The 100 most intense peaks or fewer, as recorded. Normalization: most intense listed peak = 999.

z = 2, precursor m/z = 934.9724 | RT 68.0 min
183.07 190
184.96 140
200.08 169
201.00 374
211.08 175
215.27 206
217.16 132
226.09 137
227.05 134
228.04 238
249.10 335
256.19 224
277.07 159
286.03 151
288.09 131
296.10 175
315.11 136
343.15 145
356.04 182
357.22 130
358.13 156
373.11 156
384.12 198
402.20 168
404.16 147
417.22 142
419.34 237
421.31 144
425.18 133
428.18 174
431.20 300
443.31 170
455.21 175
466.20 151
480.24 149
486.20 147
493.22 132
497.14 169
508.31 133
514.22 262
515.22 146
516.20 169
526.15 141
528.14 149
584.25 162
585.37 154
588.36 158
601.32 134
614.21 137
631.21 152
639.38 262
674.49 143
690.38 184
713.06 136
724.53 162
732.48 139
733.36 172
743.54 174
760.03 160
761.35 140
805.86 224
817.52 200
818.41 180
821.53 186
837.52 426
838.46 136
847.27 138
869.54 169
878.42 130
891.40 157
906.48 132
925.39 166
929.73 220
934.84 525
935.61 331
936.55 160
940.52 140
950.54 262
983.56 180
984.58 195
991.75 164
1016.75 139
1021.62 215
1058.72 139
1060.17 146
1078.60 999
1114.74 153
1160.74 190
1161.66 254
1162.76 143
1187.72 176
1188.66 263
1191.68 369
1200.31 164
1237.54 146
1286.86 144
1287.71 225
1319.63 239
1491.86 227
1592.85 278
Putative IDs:
1) YITGDQLGALYQDFVR[Label:13C(6)15N(4)]	99%
Theoretical neutral mass: 1867.9344 Da | Intensity explained: 22% | Backbone bonds with an ion: 10 of 15 | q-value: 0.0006 | Source protein: Gamma-enolase (ENO2, P09104) | Residues: 270-285 | Organism: Homo sapiens | Observed mass: 1867.930 Da | Residues the ladder does not order: Y1-I2, G4-D5, Q12-D13, F14-R16
Identified fragments: y3 +FVR[Label:13C(6)15N(4)] 431.20, y5 +QD 674.49, y6 +Y 837.52, y7 +L 950.54, y8 +A 1021.62, y9 +G 1078.60, y10 +L 1191.68, y11 +Q 1319.63, y13 +GD 1491.86, y14 +T 1592.85, b2 +YI 277.07, b4-H2O 417.22, a2 249.10, y6 isotope 838.46

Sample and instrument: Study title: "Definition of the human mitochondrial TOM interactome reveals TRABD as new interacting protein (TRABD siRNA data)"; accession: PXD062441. Sample species: Homo sapiens. Protein cleavage by trypsin. Measured on Orbitrap Ascend (HCD). MS2 resolution: low (0.5 m/z tolerance).